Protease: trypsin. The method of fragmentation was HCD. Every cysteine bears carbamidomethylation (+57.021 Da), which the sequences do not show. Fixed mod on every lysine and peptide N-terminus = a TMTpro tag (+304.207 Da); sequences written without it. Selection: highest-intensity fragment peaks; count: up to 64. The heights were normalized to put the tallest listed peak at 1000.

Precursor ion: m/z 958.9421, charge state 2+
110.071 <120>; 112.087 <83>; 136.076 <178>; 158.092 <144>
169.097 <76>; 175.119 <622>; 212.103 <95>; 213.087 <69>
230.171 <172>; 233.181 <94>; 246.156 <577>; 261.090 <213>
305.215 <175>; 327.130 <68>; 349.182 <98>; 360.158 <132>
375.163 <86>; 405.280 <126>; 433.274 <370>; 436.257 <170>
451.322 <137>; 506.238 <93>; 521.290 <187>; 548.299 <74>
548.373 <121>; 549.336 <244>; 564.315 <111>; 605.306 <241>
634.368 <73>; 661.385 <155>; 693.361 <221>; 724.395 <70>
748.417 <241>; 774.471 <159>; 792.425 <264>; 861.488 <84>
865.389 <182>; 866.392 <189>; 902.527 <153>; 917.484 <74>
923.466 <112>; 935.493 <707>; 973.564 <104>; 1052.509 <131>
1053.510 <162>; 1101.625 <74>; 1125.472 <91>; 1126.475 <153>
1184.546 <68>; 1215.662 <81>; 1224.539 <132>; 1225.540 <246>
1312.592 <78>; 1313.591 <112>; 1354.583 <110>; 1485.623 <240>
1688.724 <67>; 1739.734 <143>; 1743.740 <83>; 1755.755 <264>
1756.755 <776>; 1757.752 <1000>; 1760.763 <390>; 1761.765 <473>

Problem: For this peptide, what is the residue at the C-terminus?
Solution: R (arginine).

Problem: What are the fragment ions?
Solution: 175.119 = y1 | 246.156 = y2 | 433.274 = b1 | 792.425 = b4 | 605.306 = y5 | 693.361 = b3 | 866.392 = y7 isotope | 865.389 = y7 | 305.215 = tag ion | 1053.510 = b6 isotope | 158.092 = y1-NH3 | 360.158 = internal-MEV | 1224.539 = y10 | 1052.509 = b6 | 405.280 = a1 | 1313.591 = b8 isotope | 923.466 = b5 | 564.315 = b2 | 506.238 = y4 | 1125.472 = y9 | 112.087 = imm. R-NH3 | 1312.592 = b8

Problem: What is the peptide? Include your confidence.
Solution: QMEVMEMEVMEAR
Estimated confidence: very likely
Next best: n/a

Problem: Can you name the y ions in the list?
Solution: y1, y2, y4, y5, y7, y9 and y10.

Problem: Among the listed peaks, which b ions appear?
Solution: b1, b2, b3, b4, b5, b6 and b8.

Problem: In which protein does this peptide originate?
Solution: Unconventional myosin-XVIIIa (MYO18A, Q92614), residues 1339 to 1351.

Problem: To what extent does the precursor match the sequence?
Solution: The expected m/z is 958.9491, making the error -7.3 ppm.